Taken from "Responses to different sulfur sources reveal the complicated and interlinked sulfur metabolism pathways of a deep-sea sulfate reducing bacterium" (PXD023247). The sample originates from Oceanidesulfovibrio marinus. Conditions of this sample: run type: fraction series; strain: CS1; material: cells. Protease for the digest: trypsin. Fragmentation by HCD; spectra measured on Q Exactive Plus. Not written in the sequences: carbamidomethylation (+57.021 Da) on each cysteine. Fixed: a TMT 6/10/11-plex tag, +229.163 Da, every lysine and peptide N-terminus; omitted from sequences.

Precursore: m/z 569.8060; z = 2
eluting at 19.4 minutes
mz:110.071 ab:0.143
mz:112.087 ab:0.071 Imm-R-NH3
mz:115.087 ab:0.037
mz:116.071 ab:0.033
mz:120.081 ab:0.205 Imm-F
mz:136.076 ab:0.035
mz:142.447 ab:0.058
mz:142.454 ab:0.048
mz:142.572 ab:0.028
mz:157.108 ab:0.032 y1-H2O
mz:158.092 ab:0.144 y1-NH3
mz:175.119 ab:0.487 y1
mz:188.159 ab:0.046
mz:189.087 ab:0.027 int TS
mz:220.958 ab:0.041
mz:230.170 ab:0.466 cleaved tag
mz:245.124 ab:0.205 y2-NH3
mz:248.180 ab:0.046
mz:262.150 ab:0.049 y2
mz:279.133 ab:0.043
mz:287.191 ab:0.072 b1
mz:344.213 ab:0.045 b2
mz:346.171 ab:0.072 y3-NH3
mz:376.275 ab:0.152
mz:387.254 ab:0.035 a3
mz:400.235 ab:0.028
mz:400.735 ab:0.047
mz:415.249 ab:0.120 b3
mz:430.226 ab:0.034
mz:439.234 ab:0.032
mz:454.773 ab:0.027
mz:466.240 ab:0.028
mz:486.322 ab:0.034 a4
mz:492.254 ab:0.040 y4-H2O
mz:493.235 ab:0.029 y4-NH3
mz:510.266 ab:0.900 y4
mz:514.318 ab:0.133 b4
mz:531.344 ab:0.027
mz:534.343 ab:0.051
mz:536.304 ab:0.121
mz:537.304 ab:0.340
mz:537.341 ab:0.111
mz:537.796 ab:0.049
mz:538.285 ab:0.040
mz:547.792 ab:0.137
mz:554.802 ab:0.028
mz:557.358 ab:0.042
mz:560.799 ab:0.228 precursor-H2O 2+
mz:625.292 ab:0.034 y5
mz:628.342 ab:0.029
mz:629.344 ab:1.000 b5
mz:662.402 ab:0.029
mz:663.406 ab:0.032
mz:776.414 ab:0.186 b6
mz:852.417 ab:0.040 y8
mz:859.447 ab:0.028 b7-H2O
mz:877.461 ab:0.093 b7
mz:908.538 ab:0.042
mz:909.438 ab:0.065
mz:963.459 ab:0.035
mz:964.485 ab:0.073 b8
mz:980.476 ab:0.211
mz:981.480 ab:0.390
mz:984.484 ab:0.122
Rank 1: GGAVDFTSR, 0.99
Mods: only the fixed ones
Monoisotopic mass: 1137.5981 Da
Error: -0.6 ppm
Explained intensity: 63%
Bond coverage: 8 of 8
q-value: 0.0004
Taxon: Oceanidesulfovibrio marinus
Order not shown by the fragments: none